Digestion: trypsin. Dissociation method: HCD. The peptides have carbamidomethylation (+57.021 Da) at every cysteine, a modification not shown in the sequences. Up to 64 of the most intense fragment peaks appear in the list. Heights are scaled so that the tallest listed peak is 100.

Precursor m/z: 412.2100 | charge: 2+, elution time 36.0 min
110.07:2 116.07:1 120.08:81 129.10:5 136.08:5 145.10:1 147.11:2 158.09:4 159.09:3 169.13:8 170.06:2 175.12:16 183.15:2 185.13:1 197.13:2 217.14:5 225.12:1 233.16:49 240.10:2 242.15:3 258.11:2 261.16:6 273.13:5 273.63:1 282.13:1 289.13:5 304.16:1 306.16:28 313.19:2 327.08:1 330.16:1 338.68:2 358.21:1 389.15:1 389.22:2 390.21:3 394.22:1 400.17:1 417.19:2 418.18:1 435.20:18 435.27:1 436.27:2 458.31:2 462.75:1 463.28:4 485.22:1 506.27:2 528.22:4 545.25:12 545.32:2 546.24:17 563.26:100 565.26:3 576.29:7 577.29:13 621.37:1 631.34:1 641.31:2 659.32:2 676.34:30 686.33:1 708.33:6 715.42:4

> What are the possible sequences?
1) FLQEMR (prob. 98%)

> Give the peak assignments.
175.12 is y1, 306.16 is y2, 435.20 is y3, 563.26 is y4, 282.13 is y4++, 676.34 is y5, 338.68 is y5++, 261.16 is b2, 389.22 is b3, 158.09 is y1-NH3, 289.13 is y2-NH3, 417.19 is y3-H2O, 418.18 is y3-NH3, 545.25 is y4-H2O, 546.24 is y4-NH3, 273.13 is y4-H2O++, 659.32 is y5-NH3, 330.16 is y5-NH3++, 233.16 is a2, 240.10 is int QE-H2O, 242.15 is int LQ, 258.11 is int QE, 389.15 is int QEM, 120.08 is imm. F

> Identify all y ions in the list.
y1, y2, y3, y4 and y5.